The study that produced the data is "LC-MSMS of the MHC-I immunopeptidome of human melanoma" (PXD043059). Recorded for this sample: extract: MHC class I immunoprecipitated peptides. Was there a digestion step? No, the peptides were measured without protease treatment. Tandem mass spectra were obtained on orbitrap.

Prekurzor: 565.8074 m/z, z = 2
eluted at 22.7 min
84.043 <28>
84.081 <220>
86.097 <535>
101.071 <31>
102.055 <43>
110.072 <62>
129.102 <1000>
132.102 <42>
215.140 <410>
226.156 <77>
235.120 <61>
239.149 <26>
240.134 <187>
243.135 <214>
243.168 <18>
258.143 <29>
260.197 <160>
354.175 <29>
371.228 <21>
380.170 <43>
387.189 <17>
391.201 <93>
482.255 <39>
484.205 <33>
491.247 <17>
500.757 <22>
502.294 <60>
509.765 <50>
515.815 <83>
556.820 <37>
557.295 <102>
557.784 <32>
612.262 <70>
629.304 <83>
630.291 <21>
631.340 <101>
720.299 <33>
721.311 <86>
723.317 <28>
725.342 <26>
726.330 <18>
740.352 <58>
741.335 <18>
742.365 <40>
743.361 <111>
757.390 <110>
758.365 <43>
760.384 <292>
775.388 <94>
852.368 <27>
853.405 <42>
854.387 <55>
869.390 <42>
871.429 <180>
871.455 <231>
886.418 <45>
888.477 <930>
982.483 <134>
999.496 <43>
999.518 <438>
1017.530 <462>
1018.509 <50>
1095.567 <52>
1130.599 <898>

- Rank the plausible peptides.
  LEKEENQKI [near certain, 99%]

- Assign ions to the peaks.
  y1 132.102, y2 260.197, y4 502.294, y5 631.340, y6 760.384, y7 888.477, y8 1017.530, b2 243.135, b3 371.228, b5 629.304, b6 743.361, b7 871.429, b8 999.518, y2-NH3 243.168, y6-H2O 742.365, y7-NH3 871.455, y8-NH3++ 500.757, b4-H2O 482.255, b6-H2O 725.342, b6-NH3 726.330, b7-H2O 853.405, b7-NH3 854.387, b8-NH3 982.483, b8-H2O++ 491.247, a2 215.140, parent-NH3++ 557.295, int. EKE 387.189, Imm-E-H2O 84.043, Imm-K-NH3 84.081, Imm-L/I 86.097, Imm-Q 101.071, Imm-E 102.055

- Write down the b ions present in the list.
  b2, b3, b5, b6, b7 and b8.